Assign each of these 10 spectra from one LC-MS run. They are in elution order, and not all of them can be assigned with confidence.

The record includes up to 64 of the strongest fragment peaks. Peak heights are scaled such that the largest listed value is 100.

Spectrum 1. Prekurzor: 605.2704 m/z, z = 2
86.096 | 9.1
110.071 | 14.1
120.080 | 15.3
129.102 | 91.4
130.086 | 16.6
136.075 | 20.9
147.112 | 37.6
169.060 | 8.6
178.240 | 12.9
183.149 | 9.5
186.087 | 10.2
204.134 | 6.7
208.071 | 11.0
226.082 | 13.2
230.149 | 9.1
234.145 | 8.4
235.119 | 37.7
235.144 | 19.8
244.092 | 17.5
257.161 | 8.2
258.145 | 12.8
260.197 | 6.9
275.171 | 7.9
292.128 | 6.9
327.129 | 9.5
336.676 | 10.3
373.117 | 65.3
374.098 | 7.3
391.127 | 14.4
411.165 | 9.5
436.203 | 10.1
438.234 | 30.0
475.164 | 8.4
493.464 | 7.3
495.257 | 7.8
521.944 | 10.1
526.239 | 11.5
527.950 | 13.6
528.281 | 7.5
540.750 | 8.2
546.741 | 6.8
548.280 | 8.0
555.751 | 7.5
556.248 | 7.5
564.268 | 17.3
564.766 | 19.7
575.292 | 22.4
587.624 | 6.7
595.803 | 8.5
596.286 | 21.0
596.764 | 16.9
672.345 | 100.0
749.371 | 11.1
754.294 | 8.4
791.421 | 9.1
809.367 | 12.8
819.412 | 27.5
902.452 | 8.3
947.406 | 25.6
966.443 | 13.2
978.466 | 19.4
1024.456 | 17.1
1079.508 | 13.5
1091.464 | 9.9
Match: ENM(+15.99)FPHYQK (prob. 0.99)
Neutral mass: 1208.526 Da
Fragment assignments:
ion	m/z
immonium H	110.071
immonium F	120.080
y1-H2O	129.102
y1-NH3	130.086
immonium Y	136.075
y1	147.112
b2-H2O	226.082
internal PH	235.119
b2	244.092
y2-H2O	257.161
y2-NH3	258.145
y2	275.171
internal YQ	292.128
b3-CH4SO	327.129
y5++	336.676
b3-H2O	373.117
b3-NH3	374.098
b3	391.127
y3	438.234
internal PHYQ	526.239
y8++	540.750
y4	575.292
y5	672.345
b6-H2O	754.294
y6	819.412
y7-CH4SO	902.452
y7	966.443

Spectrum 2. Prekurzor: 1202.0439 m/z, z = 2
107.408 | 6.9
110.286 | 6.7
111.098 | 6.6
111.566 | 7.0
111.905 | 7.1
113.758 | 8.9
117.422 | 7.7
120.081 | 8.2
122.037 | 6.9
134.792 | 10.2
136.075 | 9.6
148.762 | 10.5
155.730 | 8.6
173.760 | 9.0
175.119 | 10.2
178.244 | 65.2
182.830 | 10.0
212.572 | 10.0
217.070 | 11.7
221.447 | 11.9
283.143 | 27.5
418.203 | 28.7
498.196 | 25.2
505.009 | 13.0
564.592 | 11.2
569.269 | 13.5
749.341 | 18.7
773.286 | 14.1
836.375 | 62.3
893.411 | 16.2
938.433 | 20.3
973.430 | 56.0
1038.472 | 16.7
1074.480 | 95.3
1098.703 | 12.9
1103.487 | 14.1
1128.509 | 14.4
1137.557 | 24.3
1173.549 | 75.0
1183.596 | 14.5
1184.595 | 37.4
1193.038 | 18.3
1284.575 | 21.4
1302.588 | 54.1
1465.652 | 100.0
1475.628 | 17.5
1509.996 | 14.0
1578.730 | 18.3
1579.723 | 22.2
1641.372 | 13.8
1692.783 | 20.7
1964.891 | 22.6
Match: FYQGTNNIYEVTHSTTEGGER (prob. 0.99)
Neutral mass: 2402.073 Da
Fragment assignments:
ion	m/z
immonium F	120.081
immonium Y	136.075
y1	175.119
a2	283.143
y4	418.203
y7	749.341
y8	836.375
b8	938.433
y9	973.430
y19-NH3++	1038.472
y10	1074.480
y20++	1128.509
y11	1173.549
parent-H2O++	1193.038
y12-H2O	1284.575
y12	1302.588
y13	1465.652
y14	1578.730
y14 isotope	1579.723
y15	1692.783
y18	1964.891

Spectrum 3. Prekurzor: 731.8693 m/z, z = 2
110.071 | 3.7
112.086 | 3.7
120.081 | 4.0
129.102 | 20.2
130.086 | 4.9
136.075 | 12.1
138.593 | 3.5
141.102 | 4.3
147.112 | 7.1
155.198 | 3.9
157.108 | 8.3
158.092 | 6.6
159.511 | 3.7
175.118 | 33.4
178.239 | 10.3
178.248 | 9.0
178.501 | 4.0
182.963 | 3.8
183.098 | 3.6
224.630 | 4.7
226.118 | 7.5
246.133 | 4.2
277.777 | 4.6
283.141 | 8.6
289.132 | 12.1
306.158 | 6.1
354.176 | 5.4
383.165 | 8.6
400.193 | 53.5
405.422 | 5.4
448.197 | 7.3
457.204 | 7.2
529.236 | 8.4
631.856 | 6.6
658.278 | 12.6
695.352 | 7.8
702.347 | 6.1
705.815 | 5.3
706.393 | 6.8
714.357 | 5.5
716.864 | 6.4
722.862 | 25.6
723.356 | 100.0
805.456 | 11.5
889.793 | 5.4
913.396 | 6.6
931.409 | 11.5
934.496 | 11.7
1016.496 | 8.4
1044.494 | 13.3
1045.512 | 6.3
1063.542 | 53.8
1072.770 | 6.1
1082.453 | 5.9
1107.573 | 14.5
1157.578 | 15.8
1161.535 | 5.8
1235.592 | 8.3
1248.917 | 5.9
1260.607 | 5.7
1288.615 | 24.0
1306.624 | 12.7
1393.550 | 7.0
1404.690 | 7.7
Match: RAGDEEVSSILMR (prob. 0.99)
Neutral mass: 1461.724 Da
Fragment assignments:
ion	m/z
immonium R-NH3	112.086
y1-H2O	157.108
y1-NH3	158.092
y1	175.118
y2-NH3	289.132
y2	306.158
b4-NH3	383.165
b4	400.193
b9-H2O++	457.204
b5	529.236
b6	658.278
y6	706.393
parent-H2O++	722.862
parent-NH3++	723.356
y7	805.456
b9-H2O	913.396
b9	931.409
y8	934.496
a10	1016.496
b10	1044.494
y9	1063.542
b11	1157.578
y10-NH3	1161.535
y11	1235.592
b12	1288.615
y12	1306.624

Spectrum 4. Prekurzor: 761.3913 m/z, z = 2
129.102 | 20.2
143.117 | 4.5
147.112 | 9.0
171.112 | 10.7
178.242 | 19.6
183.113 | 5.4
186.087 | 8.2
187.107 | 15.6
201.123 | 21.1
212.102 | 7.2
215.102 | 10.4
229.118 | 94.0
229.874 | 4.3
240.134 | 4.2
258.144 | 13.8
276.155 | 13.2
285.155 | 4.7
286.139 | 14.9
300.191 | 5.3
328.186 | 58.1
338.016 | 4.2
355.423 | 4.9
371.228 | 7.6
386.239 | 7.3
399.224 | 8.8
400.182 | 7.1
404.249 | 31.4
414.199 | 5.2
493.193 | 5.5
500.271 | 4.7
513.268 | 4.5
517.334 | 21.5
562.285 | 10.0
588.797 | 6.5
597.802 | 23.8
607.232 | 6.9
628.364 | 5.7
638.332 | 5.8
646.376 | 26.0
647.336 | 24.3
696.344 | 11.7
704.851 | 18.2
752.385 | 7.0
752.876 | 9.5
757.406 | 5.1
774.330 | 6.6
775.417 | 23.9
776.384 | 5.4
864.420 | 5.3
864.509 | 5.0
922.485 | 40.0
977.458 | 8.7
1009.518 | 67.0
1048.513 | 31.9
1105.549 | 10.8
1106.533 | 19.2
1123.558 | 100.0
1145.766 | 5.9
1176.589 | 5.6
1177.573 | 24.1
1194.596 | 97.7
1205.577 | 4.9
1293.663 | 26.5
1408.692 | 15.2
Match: IDVANSFEELKEK (prob. 0.99)
Neutral mass: 1520.768 Da
Fragment assignments:
ion	m/z
y1-H2O	129.102
internal VA-CO	143.117
y1	147.112
internal VA	171.112
internal AN	186.087
internal DV-CO	187.107
a2	201.123
internal DV	215.102
b2	229.118
y2-H2O	258.144
y2	276.155
internal VAN	285.155
internal DVA	286.139
a3	300.191
b3	328.186
a4	371.228
y3-H2O	386.239
b4	399.224
internal DVAN	400.182
y3	404.249
internal SFEE	493.193
internal EELK	500.271
b5	513.268
y4	517.334
y9++	562.285
y10-H2O++	588.797
y10++	597.802
y5-H2O	628.364
y11-H2O++	638.332
y5	646.376
y11++	647.336
y12++	704.851
parent-H2O++	752.385
parent-NH3++	752.876
y6-H2O	757.406
y6	775.417
y7	922.485
y8	1009.518
y9-H2O	1105.549
y9-NH3	1106.533
y9	1123.558
y10-H2O	1176.589
y10-NH3	1177.573
y10	1194.596
y11	1293.663
y12	1408.692

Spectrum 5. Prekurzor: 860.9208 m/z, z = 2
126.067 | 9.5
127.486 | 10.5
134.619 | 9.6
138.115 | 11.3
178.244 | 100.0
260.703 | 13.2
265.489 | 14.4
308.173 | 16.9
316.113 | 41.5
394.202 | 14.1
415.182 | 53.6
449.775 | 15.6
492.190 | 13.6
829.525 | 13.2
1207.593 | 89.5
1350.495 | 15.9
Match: ADEVVPLSNAESAYQK (prob. 0.60)
Neutral mass: 1719.827 Da
Fragment assignments:
ion	m/z
b3	316.113
b4	415.182
y11	1207.593

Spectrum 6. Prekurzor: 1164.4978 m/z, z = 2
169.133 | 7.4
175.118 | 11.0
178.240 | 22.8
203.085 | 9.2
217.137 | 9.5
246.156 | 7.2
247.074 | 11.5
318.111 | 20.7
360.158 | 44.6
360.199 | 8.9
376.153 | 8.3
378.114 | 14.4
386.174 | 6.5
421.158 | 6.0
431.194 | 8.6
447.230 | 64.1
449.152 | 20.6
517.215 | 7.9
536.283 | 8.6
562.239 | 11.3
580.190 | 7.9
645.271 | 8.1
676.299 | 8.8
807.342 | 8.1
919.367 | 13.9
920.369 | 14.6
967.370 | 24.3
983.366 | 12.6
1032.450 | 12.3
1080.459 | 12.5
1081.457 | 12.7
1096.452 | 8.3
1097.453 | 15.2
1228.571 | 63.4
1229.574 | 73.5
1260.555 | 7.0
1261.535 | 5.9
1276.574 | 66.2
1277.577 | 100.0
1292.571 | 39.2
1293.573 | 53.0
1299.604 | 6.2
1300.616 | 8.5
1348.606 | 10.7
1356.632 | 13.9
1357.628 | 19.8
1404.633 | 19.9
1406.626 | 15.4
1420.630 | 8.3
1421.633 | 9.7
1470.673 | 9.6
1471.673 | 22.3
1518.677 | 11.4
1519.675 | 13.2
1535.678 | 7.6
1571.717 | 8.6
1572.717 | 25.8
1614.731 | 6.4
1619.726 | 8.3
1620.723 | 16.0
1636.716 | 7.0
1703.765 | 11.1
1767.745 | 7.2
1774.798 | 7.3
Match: IMDMAM(+15.99)TNGAPVIC(+57.02)MNDSGGAR (prob. 0.98)
Neutral mass: 2326.981 Da
Fragment assignments:
ion	m/z
y1	175.118
a2	217.137
y2	246.156
internal DMA	318.111
b3	360.158
y4	360.199
internal MDM	378.114
y5	447.230
internal MDMA	449.152
b5	562.239
b6-CH4SO	645.271
y7	676.299
y8	807.342
y9	967.370
y10	1080.459
y10 isotope	1081.457
y12	1276.574
y12 isotope	1277.577
y14	1404.633
y15	1518.677
y15 isotope	1519.675
y16	1619.726
y16 isotope	1620.723

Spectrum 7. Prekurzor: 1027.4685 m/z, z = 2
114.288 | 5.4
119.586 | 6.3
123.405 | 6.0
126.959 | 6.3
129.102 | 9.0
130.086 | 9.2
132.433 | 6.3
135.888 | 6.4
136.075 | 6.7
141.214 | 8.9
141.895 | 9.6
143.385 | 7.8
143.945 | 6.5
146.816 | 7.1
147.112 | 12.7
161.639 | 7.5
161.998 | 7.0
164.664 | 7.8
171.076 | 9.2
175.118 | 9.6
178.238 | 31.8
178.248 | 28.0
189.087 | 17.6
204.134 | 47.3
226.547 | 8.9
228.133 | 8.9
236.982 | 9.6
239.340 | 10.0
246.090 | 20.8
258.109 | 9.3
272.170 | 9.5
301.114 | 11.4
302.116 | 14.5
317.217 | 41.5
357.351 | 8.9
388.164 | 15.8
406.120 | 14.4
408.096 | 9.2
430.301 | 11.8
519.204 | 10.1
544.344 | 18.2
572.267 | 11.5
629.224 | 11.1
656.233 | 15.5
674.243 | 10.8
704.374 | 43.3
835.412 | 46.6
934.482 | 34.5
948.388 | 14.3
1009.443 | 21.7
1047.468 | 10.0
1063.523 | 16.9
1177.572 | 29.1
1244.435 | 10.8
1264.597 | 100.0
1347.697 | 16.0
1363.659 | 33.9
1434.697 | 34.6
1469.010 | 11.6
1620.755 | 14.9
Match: TSMNGEAVSNEVMC(+57.02)NILGK (prob. 0.99)
Neutral mass: 2052.922 Da
Fragment assignments:
ion	m/z
y1-H2O	129.102
y1-NH3	130.086
y1	147.112
b2-H2O	171.076
b2	189.087
y2	204.134
internal NI	228.133
internal MN	246.090
internal GEA	258.109
internal NGE	301.114
b3-H2O	302.116
y3	317.217
internal C(+57.02)NI	388.164
internal MC(+57.02)N	406.120
y4	430.301
internal MC(+57.02)NI	519.204
y5	544.344
b7-NH3	674.243
y6	704.374
y7	835.412
y8	934.482
y9	1063.523
y10	1177.572
y11	1264.597
y12	1363.659
y13	1434.697
y15	1620.755

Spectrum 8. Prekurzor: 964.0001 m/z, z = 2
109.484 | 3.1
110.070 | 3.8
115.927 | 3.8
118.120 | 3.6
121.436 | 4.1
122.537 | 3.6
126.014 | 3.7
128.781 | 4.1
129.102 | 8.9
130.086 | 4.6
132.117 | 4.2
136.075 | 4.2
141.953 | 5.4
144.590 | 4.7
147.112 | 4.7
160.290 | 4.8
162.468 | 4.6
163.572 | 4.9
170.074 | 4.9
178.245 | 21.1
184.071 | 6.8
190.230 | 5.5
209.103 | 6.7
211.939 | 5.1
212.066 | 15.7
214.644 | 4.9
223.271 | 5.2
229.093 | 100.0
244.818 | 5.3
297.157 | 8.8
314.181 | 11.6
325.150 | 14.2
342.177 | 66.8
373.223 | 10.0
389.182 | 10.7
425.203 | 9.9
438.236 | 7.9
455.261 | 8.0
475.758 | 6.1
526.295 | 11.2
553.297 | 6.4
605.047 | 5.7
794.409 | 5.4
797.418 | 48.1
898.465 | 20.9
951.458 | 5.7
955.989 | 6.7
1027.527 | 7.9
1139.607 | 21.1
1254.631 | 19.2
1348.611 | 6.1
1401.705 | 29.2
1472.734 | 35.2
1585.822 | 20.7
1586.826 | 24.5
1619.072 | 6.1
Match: NNILAFDLQTPFKYDK (prob. 0.99)
Neutral mass: 1925.986 Da
Fragment assignments:
ion	m/z
y1-H2O	129.102
y1-NH3	130.086
immonium Y	136.075
y1	147.112
b2-NH3	212.066
b2	229.093
a3	314.181
b3-NH3	325.150
b3	342.177
internal PFK	373.223
y3	425.203
b4-NH3	438.236
b4	455.261
b5	526.295
y4	553.297
y6	797.418
y7	898.465
y9	1139.607
y10	1254.631
y11	1401.705
y12	1472.734
y13	1585.822
y13 isotope	1586.826

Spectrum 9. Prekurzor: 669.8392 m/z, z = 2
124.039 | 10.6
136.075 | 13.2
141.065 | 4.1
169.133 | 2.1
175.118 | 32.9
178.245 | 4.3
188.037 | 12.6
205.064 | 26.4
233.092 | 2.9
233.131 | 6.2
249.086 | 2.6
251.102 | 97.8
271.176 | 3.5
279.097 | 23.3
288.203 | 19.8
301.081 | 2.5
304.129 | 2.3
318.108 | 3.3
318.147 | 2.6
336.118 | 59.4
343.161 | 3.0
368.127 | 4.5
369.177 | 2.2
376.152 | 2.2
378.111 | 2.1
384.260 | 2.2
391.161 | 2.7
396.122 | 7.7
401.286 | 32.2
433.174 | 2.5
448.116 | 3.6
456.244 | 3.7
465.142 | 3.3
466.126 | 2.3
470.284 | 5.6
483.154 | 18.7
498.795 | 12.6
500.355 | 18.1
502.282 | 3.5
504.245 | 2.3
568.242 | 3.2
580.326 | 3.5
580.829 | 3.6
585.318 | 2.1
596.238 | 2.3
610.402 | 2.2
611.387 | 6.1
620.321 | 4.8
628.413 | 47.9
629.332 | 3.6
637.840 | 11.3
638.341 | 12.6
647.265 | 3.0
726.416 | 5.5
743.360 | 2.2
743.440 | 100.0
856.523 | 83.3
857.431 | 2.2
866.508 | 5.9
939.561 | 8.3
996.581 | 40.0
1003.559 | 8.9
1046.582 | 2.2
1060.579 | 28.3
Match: DYGM(+15.99)IDQVLIR (prob. 0.99)
Neutral mass: 1337.664 Da
Fragment assignments:
ion	m/z
immonium Y	136.075
y1	175.118
internal GM(+15.99)	205.064
a2	251.102
y2-NH3	271.176
b2	279.097
y2	288.203
b3-H2O	318.108
internal GM(+15.99)I	318.147
b3	336.118
internal DQV	343.161
internal YGM(+15.99)	368.127
internal M(+15.99)ID	376.152
y3-NH3	384.260
y3	401.286
internal GM(+15.99)ID	433.174
internal IDQV	456.244
b4-H2O	465.142
y8-CH4SO++	470.284
b4	483.154
y4	500.355
y8++	502.282
a5	568.242
b5	596.238
y5-NH3	611.387
y5	628.413
parent-CH4SO++	637.840
parent-CH4SO++ isotope	638.341
b6-CH4SO	647.265
y6-NH3	726.416
y6	743.440
y7	856.523
y8-CH4SO	939.561
y9-CH4SO	996.581
y8	1003.559
y9	1060.579

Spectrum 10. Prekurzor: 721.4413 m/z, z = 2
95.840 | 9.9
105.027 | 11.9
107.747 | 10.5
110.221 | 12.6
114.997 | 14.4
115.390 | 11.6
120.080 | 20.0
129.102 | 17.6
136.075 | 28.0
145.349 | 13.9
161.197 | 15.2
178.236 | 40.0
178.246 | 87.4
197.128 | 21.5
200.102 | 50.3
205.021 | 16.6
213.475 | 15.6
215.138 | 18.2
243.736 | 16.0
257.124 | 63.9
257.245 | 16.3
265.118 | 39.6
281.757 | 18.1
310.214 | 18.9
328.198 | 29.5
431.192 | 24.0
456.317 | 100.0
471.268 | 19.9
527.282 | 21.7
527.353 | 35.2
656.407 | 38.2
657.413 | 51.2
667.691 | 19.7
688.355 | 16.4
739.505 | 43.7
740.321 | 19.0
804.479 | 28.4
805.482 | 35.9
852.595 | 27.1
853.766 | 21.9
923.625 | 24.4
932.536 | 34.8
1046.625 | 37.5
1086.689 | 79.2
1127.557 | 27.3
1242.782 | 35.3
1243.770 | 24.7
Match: AQGVYALVIAPIVK (prob. 0.99)
Neutral mass: 1440.868 Da
Fragment assignments:
ion	m/z
y1-H2O	129.102
immonium Y	136.075
b2	200.102
b3	257.124
internal PIV	310.214
y4	456.317
y5	527.353
y7	739.505
y8	852.595
y9	923.625
y10	1086.689
y12	1242.782

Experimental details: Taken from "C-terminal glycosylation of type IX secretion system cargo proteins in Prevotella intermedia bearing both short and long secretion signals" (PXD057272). In terms of species, the sample is from Prevotella intermedia ATCC 25611 = DSM 20706. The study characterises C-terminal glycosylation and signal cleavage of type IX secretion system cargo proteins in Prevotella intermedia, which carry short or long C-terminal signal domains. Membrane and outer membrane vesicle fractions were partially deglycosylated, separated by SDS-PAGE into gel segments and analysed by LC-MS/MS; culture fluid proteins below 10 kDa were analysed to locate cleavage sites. The sample: strain: ATCC 25611; medium: brain-heart infusion and tryptic soy broth with hemin, vitamin K and cysteine; time: 24 h growth. The digestion used trypsin. Run on Orbitrap Fusion Lumos, fragmented with HCD.